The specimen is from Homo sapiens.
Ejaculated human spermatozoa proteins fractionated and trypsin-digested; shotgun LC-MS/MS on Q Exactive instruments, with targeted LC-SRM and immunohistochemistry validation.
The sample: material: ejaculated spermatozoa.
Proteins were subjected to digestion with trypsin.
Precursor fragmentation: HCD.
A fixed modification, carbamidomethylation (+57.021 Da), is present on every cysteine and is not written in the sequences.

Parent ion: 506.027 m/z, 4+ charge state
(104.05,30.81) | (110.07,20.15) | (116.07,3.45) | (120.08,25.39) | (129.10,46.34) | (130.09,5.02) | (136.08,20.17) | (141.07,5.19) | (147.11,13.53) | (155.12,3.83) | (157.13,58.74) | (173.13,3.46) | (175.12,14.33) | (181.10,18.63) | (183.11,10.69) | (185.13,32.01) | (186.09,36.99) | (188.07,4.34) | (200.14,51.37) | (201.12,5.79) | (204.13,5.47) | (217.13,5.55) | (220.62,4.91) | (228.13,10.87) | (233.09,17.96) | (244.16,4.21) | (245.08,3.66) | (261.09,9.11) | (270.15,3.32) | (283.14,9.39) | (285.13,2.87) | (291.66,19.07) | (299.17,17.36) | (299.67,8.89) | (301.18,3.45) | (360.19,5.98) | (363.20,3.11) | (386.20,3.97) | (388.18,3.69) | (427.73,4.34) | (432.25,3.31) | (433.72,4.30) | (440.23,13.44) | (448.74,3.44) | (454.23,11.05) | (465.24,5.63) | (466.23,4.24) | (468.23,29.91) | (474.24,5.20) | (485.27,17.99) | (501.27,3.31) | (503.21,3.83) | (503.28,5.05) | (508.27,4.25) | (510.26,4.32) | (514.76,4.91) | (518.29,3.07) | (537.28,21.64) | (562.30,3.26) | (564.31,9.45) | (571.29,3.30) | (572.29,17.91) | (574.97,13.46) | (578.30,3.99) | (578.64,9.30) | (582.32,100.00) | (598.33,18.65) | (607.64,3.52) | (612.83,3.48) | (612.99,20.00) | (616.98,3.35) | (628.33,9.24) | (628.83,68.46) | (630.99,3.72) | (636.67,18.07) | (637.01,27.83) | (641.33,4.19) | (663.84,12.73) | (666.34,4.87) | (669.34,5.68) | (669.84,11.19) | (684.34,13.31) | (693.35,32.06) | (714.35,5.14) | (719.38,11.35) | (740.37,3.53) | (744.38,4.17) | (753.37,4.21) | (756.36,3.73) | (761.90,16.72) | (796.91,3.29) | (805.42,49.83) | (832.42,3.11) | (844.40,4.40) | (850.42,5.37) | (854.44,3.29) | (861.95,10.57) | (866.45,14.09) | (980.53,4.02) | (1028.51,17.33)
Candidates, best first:
* LANISGKDDKIFHPPSGPK	0.99
Formula: C91H145N25O27; Calculated mass: 2020.0742 Da; Bonds covered: 13 of 18; Species: Homo sapiens; Neutral mass: 2020.079 Da; Residues whose order the peaks leave open: G6-K7, D8-I11, P15-S16
Peaks accounted for:
110.07 immonium H
120.08 immonium F
129.10 y1-H2O
130.09 y1-NH3
147.11 y1
157.13 a2
173.13 internal-IS-CO
183.11 internal-IS-H2O
185.13 b2
186.09 internal-AN
200.14 internal-NI-CO
201.12 internal-IS
228.13 internal-NI
244.16 y2
285.13 internal-FH
291.66 y6²⁺
299.17 b3
301.18 y3
360.19 y7²⁺
386.20 internal-ANIS
388.18 internal-SGKD
433.72 y8²⁺
485.27 y5
508.27 y14³⁺
537.28 y15³⁺
564.31 y6-H2O
574.97 y16³⁺
582.32 y6
612.99 y17³⁺
636.67 y18³⁺
637.01 y18³⁺ isotope
669.34 y12²⁺
719.38 y7
761.90 y14²⁺
796.91 y15-NH3²⁺
805.42 y15²⁺
861.95 y16²⁺
866.45 y8